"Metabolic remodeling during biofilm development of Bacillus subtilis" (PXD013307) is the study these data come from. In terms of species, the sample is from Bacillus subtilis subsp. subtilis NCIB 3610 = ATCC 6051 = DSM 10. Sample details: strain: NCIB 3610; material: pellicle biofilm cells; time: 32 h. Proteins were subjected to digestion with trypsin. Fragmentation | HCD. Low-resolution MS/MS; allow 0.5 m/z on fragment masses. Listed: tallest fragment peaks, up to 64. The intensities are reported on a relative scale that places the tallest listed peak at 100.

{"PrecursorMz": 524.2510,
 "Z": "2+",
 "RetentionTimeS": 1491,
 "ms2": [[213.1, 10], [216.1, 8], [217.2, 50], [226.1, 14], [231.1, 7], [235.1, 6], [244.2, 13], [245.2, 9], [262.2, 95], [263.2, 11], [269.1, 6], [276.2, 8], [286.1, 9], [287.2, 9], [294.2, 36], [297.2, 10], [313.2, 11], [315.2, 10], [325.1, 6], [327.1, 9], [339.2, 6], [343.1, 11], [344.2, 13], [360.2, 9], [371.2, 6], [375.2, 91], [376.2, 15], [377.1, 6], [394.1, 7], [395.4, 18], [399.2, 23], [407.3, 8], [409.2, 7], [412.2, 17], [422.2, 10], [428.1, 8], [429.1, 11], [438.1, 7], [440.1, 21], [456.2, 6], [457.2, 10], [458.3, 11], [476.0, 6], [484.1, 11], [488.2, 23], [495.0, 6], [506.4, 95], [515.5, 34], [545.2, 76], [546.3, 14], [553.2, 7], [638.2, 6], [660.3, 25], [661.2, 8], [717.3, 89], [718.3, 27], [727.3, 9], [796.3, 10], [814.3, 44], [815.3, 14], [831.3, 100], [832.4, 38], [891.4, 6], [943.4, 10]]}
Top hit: DTNGDGILDK
Est. probability: 0.99
PTMs: none | Calculated mass: 1046.4880 Da | Share of listed intensity explained: 58% | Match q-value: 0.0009 | From protein: Oligopeptide-binding protein AppA (appA, P42061) | Protein positions: 369-378 | Taxon: Bacillus subtilis | Observed mass: 1046.487 Da | Stretches of unproven order: D1-T2, D9-K10
Ions assigned: 217.2 (b2), 262.2 (y2), 360.2 (a4), 371.2 (b4-NH3), 375.2 (y3), 376.2 (y3 iso1), 488.2 (y4), 515.5 (parent-H2O^2), 545.2 (y5), 546.3 (y5 iso1), 660.3 (y6), 661.2 (y6 iso1), 717.3 (y7), 718.3 (y7 iso1), 814.3 (y8-NH3), 815.3 (y8-NH3 iso1), 831.3 (y8), 832.4 (y8 iso1)